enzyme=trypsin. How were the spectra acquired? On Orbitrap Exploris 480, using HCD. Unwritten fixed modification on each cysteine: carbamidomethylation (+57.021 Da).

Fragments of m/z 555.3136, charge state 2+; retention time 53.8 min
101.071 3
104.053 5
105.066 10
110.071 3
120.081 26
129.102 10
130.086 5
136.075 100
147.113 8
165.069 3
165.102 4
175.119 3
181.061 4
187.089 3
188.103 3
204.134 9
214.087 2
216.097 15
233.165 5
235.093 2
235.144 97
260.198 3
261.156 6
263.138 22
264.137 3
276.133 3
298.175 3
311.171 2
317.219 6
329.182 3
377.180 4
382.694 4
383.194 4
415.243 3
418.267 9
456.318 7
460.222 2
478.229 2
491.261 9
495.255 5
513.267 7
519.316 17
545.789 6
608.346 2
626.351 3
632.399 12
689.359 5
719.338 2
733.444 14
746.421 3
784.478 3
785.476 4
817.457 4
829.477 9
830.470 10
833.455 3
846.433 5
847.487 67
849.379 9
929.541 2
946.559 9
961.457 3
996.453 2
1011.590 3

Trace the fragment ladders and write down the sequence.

Neutral mass 1108.613 Da (precursor m/z 555.3136, 2+).

Take water plus a proton (19.018) as the start and read the y series from the C-terminus:
y1 147.113: +128.095 = K
y2 204.134: +57.021 = G
y3 317.219: +113.085 = L/I
y4 418.267: +101.048 = T
y5 519.316: +101.049 = T
y6 632.399: +113.083 = L/I
y7 733.444: +101.045 = T
y8 847.487: +114.043 = N
y9 946.559: +99.072 = V
Step from the final y ion to the whole peptide (MH+): 163.06 = Y

b ions read from the N-terminal end; the starting point is a proton (1.007):
b2 263.138: +262.131 = maybe V + Y; order not shown
b3 377.180: +114.042 = N
b4 478.229: +101.049 = T

The sequence assigned to this spectrum is YVNTITTLGK, and its computed mass is 1108.613 Da. The masses do not tell L from I, so that choice is not read from the ladders.

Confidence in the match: 99%
Marked peaks: y1-H2O = 129.102, y1-NH3 = 130.086, Imm-Y = 136.075, y1 = 147.113, NT-CO internal = 188.103, y2 = 204.134, NT internal = 216.097, a2 = 235.144, b2 = 263.138, NTI-H2O internal = 311.171, y3 = 317.219, NTI internal = 329.182, b3 = 377.180, y8-H2O(2+) = 415.243, y4 = 418.267, b4-H2O = 460.222, b4 = 478.229, y5 = 519.316, y6 = 632.399, y7 = 733.444, y8-H2O = 829.477, y8-NH3 = 830.470, y8 = 847.487, y9 = 946.559